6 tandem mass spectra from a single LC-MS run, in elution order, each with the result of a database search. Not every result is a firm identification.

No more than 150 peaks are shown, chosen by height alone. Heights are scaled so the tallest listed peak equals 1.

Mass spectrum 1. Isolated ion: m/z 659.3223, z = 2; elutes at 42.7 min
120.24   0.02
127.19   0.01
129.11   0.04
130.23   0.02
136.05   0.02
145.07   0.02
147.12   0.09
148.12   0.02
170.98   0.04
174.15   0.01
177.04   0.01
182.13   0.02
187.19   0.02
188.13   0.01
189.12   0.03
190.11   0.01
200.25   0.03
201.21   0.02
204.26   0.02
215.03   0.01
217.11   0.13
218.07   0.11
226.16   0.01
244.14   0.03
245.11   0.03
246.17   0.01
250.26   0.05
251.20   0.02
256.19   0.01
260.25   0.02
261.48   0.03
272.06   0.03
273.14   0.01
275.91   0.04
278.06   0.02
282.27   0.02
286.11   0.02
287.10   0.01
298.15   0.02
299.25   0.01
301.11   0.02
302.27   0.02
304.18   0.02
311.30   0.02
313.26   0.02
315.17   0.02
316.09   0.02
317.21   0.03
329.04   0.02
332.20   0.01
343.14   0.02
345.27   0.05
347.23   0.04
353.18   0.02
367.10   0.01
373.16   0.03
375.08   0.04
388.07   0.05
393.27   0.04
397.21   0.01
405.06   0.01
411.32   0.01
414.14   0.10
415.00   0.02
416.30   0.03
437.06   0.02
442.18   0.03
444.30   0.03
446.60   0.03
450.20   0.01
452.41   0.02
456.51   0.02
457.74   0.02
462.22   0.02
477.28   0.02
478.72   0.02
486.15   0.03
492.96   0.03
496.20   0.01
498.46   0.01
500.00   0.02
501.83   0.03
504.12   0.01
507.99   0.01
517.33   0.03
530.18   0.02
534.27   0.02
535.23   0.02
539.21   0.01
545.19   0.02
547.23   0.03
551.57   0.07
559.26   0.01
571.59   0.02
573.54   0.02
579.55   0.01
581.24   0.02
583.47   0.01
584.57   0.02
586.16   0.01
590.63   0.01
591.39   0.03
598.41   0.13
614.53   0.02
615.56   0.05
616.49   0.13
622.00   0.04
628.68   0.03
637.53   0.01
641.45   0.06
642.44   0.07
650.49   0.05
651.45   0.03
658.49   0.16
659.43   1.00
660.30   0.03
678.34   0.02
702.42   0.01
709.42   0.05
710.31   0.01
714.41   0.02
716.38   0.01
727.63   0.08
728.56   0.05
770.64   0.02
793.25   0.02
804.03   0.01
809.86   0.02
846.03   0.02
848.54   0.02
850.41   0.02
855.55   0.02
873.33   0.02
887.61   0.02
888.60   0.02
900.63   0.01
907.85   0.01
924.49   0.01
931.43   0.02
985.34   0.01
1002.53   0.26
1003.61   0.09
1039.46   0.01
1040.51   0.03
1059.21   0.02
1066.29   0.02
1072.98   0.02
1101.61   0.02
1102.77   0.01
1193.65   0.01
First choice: TDVN(deam)C(cam)EPLAVAK (99%)
Precursor error: +1.4 ppm; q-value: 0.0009; Observed mass: 1316.630 Da
Peak annotations:
147.12 → y1
317.21 → y3
598.41 → y6
727.63 → y7
444.30 → y8++
1002.53 → y9
501.83 → y9++
1101.61 → y10
217.11 → b2
316.09 → b3
129.11 → y1-H2O
200.25 → y2-H2O
709.42 → y7-H2O
298.15 → b3-H2O
414.14 → b4-NH3
189.12 → a2
650.49 → precursor-H2O++
415.00 → b4-NH3 13C
710.31 → y7-H2O 13C
728.56 → y7 13C
1003.61 → y9 13C
1102.77 → y10 13C

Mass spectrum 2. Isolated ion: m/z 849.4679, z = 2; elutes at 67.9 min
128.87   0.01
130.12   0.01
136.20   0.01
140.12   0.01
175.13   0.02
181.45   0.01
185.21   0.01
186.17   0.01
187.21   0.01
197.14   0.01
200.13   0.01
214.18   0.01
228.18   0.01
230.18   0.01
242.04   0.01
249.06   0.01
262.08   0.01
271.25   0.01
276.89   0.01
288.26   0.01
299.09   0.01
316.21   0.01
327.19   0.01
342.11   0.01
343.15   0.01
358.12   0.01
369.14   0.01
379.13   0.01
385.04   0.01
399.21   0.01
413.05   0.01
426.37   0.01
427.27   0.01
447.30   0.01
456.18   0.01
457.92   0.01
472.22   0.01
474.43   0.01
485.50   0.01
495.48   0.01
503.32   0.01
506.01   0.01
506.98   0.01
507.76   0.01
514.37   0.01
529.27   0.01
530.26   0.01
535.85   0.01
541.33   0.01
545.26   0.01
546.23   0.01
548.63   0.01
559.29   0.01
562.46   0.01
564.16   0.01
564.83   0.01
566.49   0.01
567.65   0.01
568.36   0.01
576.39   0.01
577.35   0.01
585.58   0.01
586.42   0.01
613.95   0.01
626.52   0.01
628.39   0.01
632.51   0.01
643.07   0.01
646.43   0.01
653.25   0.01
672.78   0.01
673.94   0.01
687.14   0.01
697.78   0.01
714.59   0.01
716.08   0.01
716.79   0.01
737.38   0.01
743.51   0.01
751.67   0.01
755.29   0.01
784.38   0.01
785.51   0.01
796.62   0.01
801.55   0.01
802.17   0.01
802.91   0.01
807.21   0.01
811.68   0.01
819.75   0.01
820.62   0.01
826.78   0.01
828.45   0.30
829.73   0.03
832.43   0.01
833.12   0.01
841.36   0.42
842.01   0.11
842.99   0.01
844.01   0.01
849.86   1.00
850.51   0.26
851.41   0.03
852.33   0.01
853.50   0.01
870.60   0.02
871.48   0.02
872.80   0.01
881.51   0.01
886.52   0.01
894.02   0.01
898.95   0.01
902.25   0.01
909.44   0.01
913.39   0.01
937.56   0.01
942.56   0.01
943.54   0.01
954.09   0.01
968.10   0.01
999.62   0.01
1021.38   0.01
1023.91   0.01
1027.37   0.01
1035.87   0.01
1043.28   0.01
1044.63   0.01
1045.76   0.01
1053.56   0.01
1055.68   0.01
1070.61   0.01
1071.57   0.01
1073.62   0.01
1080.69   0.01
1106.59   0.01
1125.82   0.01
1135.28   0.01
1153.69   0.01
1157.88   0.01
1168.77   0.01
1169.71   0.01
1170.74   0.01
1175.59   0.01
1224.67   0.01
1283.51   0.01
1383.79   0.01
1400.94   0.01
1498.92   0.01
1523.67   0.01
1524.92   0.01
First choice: (carb)-RVNQLTDAEVLQIR (85%)
Precursor error: -0.5 ppm; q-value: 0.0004; Observed mass: 1696.921 Da
Peak annotations:
175.13 → y1
628.39 → y5
828.45 → y7
870.60 → b7
1169.71 → b10
585.58 → b10++
853.50 → b7-NH3
841.36 → precursor-NH3++
1170.74 → b10 13C

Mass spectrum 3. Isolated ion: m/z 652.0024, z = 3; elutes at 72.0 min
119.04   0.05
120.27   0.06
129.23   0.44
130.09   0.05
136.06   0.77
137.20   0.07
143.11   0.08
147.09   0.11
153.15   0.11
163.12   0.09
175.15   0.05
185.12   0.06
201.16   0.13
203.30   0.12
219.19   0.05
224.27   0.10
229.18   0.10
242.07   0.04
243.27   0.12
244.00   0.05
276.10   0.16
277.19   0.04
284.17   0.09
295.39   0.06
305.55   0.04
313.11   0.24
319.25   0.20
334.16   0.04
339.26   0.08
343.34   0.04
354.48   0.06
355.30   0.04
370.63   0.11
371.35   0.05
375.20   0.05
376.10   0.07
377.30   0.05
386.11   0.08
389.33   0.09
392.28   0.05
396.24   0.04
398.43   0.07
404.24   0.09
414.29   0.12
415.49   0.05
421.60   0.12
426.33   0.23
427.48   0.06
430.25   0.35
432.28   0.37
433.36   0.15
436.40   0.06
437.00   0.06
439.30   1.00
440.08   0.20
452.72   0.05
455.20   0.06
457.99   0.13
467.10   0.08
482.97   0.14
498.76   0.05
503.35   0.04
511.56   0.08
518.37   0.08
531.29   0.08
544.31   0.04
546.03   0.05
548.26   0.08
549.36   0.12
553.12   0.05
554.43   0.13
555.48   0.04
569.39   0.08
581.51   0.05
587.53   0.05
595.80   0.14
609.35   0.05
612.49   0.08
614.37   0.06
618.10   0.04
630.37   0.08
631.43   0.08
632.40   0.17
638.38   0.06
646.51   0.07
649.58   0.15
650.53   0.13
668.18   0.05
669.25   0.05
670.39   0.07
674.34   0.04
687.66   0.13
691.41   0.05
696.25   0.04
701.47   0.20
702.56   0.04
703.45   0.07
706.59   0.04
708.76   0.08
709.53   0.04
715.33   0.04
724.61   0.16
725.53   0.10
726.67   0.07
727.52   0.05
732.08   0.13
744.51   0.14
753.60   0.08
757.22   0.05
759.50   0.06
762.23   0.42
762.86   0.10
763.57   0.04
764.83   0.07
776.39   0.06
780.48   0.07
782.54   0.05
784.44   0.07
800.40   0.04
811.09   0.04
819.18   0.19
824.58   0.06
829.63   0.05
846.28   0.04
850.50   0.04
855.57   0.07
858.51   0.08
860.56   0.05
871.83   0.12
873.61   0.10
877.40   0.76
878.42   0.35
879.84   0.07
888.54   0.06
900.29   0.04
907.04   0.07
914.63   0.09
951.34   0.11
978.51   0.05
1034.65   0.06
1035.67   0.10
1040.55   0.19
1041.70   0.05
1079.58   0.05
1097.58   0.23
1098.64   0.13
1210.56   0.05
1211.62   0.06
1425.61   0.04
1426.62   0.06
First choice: no confident match
Observed mass: 1952.985 Da

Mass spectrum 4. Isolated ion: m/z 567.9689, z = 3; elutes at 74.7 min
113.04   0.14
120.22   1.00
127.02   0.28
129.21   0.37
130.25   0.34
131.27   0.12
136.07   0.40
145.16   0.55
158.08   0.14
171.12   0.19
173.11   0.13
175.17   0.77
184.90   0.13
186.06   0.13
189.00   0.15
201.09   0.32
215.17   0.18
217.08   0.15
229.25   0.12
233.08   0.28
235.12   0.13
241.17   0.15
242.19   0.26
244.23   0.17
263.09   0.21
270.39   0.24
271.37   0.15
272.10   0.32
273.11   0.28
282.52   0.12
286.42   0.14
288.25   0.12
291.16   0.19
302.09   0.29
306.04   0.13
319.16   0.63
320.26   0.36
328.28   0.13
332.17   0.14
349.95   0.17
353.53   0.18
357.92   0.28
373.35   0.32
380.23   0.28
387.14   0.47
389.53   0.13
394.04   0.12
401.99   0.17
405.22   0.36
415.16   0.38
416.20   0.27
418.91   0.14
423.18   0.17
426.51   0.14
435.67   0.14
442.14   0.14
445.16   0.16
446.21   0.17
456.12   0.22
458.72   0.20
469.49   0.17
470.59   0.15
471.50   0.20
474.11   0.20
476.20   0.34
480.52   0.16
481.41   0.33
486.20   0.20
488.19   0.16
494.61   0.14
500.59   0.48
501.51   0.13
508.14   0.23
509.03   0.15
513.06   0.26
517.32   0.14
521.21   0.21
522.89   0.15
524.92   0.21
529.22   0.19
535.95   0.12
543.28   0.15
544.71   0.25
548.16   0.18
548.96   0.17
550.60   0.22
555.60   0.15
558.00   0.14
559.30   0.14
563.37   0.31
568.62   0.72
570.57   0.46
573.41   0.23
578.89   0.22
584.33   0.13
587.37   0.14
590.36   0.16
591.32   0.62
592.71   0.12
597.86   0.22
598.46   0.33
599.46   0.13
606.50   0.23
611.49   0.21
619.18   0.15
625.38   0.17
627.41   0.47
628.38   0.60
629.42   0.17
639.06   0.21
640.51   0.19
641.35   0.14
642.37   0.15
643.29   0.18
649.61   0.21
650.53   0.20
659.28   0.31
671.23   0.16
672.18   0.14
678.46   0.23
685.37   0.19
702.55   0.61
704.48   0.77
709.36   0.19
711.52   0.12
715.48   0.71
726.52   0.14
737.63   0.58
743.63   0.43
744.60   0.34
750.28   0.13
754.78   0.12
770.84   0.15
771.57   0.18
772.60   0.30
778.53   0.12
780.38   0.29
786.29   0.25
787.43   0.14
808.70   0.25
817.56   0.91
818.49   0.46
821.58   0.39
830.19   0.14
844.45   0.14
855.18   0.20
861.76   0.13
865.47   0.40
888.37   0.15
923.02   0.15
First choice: (carb)-TAGKWDLDGSQLVIR (90%)
Precursor error: +0.2 ppm; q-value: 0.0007; Observed mass: 1700.885 Da
Peak annotations:
175.17 → y1
288.25 → y2
628.38 → y5
715.48 → y6
772.60 → y7
145.16 → b1
587.37 → b5
702.55 → b6
387.14 → y3 or y7++
500.59 → y4 or y9++
629.42 → y5 13C

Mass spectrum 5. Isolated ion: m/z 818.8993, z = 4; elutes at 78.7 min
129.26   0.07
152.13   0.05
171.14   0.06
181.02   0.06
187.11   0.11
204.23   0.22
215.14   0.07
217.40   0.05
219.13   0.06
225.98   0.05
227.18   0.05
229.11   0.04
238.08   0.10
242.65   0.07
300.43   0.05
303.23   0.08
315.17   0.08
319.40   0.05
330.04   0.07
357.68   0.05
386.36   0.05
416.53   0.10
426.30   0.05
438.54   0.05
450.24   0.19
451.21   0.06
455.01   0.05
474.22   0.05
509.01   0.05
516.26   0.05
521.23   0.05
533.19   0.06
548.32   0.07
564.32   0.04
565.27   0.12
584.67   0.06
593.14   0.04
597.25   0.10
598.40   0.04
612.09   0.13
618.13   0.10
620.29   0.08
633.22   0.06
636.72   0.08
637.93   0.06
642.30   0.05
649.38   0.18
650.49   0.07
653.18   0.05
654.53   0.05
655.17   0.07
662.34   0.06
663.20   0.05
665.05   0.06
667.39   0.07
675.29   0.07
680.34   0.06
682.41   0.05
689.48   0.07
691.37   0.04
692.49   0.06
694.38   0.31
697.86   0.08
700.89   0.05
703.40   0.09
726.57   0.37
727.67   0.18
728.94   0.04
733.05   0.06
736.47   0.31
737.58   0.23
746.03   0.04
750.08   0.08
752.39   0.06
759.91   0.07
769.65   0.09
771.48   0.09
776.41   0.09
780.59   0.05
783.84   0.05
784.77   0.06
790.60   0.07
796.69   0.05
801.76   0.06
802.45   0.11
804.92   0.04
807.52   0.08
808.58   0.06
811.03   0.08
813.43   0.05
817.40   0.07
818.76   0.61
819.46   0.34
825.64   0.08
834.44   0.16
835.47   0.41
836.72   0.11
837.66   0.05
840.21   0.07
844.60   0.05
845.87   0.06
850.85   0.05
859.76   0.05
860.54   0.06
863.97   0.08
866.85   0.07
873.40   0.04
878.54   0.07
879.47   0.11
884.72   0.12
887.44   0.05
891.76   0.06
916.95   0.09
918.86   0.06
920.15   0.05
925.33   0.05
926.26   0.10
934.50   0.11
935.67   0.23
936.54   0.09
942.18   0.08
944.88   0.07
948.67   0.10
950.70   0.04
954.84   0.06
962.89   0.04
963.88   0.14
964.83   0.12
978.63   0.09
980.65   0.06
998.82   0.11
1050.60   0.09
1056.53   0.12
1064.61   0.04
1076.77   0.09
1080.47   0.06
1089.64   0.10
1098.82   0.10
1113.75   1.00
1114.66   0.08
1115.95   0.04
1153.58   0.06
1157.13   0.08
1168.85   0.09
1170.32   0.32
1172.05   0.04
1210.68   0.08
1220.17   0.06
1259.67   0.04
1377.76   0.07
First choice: KC(cam)LESAIANAEN(deam)NHDLDVDDLVVSQAFVGK (35%); KC(cam)LESAIAN(deam)AENNHDLDVDDLVVSQAFVGK (30%); KC(cam)LESAIANAENN(deam)HDLDVDDLVVSQAFVGK (25%)
Observed mass: 3271.568 Da
Peak annotations (best match):
204.23 → y2
303.23 → y3
450.24 → y4
649.38 → y6
736.47 → y7
835.47 → y8
934.50 → y9
860.54 → y16++
802.45 → b7
873.40 → b8
998.82 → b18++
1113.75 → b20++
1170.32 → b21++
187.11 → y2-NH3
1259.67 → y12-H2O
451.21 → y4 13C
650.49 → y6 13C

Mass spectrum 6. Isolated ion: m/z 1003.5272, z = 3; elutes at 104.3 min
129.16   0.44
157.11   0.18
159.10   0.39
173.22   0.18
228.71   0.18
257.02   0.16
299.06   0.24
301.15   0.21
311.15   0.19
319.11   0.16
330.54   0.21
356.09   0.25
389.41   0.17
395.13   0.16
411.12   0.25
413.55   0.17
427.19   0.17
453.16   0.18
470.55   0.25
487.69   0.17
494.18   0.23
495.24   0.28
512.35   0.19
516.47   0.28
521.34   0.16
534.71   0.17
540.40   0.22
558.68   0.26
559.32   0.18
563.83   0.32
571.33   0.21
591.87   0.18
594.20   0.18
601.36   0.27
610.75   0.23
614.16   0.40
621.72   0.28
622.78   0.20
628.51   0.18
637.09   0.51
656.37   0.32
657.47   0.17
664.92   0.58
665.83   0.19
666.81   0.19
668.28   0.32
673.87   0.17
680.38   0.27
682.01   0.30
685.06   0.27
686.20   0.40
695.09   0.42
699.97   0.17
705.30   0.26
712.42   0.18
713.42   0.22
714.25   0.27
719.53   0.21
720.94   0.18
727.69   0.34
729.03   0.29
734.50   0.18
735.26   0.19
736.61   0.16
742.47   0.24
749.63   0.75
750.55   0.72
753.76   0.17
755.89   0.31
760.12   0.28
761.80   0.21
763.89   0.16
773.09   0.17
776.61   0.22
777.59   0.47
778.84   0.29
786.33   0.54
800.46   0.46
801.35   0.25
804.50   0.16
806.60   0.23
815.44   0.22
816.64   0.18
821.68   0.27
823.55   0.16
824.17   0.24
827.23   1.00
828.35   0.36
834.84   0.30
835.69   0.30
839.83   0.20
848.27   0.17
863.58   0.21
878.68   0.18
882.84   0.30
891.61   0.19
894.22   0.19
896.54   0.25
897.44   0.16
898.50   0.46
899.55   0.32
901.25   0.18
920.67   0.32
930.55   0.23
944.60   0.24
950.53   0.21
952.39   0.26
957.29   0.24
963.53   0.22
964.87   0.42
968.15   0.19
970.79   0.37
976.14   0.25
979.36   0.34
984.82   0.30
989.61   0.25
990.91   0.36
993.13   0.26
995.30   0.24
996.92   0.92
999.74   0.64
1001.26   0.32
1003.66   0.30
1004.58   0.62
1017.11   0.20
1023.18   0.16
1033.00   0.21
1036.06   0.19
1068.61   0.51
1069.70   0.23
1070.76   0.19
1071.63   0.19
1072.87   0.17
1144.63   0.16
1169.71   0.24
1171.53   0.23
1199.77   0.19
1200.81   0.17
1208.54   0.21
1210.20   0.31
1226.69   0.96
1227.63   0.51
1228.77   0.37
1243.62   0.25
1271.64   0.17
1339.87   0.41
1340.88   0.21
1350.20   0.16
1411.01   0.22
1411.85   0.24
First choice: (carb)-EKQFFGGHGIVGAQVALGTGLAFADAYLK (25%); EK(carb)QFFGGHGIVGAQVALGTGLAFADAYLK (20%)
Observed mass: 3007.560 Da
Peak annotations (best match):
680.38 → y6
898.50 → y8
1068.61 → y10
1169.71 → y11
1226.69 → y12
1339.87 → y13
755.89 → y15++
989.61 → y20++
301.15 → b2
516.47 → b9++
1144.63 → b10
1243.62 → b11
835.69 → b16++
920.67 → b18++
999.74 → b20++
129.16 → y1-H2O
559.32 → b4-NH3
614.16 → b18+++ or y12++
899.55 → y8 13C
1069.70 → y10 13C
1227.63 → y12 13C
1340.88 → y13 13C

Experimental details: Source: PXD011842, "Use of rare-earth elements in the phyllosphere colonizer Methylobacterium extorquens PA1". Material from Methylorubrum extorquens PA1 was analysed. Recorded for this sample: strain: PA1; material: bacterial cells. The enzyme used for digestion was trypsin. These are HCD spectra acquired on Orbitrap Fusion. Fragment tolerance: 0.5 m/z.